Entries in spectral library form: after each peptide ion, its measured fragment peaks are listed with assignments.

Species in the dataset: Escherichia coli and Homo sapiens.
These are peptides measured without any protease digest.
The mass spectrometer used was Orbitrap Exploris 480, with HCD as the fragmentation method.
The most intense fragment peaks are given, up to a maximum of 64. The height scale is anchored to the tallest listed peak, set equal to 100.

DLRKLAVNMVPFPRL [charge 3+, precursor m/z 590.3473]
110.071 2
120.081 4 imm. F
129.102 6
136.076 2
143.118 3 internal AV-CO
169.097 2
170.092 2
171.113 2 internal AV
201.124 4 a2
214.119 2 internal VN
217.134 3 internal PF-CO
218.095 3 internal NM-CO
245.129 1 internal PF
246.090 3 internal NM
315.193 8 y5^2
345.160 2 internal VNM
368.230 6 y3-NH3
384.758 4
385.259 9 y3
398.758 2 b7^2
433.267 2
447.264 4 b8-NH3^2
455.776 3 b8^2
463.255 2
474.785 3
482.803 2
483.299 16
497.299 2
498.285 2 internal PFPR
499.262 4
505.313 2
507.300 3
512.784 4 b9-NH3^2
516.293 9
521.297 6 b9^2
532.325 4 y4
548.321 4
556.834 4
570.829 2 b10^2
584.351 1 precursor-H2O^3
612.351 3 y5-NH3
626.402 2 b5
629.377 100 y5
697.438 5 b6
713.394 2
728.447 9 y6
741.391 6
768.512 2 a7
794.451 2
796.505 7 b7
850.332 2
859.484 5 y7
893.522 2 b8-NH3
910.545 4 b8
925.497 2
973.531 5 y8
981.367 2
1013.591 2 a9
1024.568 2 b9-NH3
1041.587 5 b9
1112.668 3 a10
1113.650 2
1140.653 3 b10
1141.670 1
Certainty: 99%